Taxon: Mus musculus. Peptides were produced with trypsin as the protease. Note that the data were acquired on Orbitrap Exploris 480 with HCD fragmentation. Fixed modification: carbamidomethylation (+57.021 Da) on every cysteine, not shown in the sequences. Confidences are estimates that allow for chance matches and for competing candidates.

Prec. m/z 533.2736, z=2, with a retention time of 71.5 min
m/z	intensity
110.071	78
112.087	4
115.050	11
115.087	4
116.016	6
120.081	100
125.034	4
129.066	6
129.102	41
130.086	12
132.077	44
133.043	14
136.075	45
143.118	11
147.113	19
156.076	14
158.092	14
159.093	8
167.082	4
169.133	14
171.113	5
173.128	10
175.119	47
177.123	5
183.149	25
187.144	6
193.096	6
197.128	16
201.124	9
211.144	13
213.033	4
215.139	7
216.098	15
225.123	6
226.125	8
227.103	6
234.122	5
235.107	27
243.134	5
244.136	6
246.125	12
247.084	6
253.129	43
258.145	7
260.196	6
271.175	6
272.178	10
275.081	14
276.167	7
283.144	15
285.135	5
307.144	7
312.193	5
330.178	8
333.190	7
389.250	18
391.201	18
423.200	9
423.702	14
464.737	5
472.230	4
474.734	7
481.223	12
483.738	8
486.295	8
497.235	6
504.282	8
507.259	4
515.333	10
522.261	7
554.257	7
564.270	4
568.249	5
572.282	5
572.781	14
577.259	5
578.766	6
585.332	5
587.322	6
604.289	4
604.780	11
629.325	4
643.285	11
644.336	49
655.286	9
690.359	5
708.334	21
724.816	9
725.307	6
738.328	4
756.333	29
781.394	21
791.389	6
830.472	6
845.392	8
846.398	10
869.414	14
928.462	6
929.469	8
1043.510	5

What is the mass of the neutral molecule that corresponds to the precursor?
1064.533 Da [(m/z − 1.00728) × 2].

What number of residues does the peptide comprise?
10 residues long.

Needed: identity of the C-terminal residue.
Histidine (H)

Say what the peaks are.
{"110.071": "imm H", "156.076": "y1", "169.133": "a2", "197.128": "b2", "253.129": "y2", "312.193": "internal PLT", "474.734": "y9-H2O++", "481.223": "y4", "483.738": "y9++", "568.249": "y5", "655.286": "y6", "738.328": "y7-H2O", "756.333": "y7", "869.414": "y8"}

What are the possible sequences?
1. VPLTSSPMPH [99%]

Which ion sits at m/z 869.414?
mz=869.414; ion=y8; description=the last 8 residues (LTSSPMPH), charge 1+

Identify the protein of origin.
N-acylneuraminate-9-phosphatase (Nanp, Q9CPT3), residues 215 to 224.

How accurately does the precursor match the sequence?
The error is +0.2 ppm relative to the theoretical m/z of 533.2735.